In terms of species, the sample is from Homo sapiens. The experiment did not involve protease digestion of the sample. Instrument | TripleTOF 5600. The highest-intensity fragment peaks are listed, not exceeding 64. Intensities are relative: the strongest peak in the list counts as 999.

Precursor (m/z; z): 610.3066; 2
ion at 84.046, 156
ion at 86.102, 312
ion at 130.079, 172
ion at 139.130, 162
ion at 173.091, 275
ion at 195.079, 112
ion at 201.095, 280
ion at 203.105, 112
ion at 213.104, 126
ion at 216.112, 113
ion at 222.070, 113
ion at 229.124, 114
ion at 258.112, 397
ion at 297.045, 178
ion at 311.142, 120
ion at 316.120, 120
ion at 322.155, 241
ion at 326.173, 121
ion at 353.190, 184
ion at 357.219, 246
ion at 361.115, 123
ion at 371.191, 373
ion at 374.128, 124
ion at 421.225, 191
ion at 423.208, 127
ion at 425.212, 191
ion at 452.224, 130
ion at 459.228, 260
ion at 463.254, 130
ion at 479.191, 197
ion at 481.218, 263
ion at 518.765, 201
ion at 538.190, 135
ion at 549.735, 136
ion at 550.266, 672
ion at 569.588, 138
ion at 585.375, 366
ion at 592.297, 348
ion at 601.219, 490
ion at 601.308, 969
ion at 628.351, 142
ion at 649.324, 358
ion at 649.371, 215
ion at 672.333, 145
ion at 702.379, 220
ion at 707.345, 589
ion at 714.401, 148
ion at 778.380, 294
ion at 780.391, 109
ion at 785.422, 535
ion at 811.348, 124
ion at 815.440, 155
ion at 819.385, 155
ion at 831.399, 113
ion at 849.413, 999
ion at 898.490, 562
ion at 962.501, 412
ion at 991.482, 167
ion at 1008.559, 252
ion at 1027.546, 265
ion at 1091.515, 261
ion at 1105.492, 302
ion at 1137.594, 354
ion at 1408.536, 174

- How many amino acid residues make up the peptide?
  A total of 10 residues.

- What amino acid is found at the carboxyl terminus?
  That is methionine (M).

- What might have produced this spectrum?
    QEIAEVEVRM(ox) (0.99)

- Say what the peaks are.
  322.155 [y2], 421.225 [y3], 550.266 [y4], 778.380 [y6], 849.413 [y7], 425.212 [y7 2+], 962.501 [y8], 258.112 [b2], 371.191 [b3], 785.422 [y7-CH4SO], 831.399 [y7-H2O], 1027.546 [y9-CH4SO], 601.308 [precursor-H2O 2+], 84.046 [imm. E-H2O]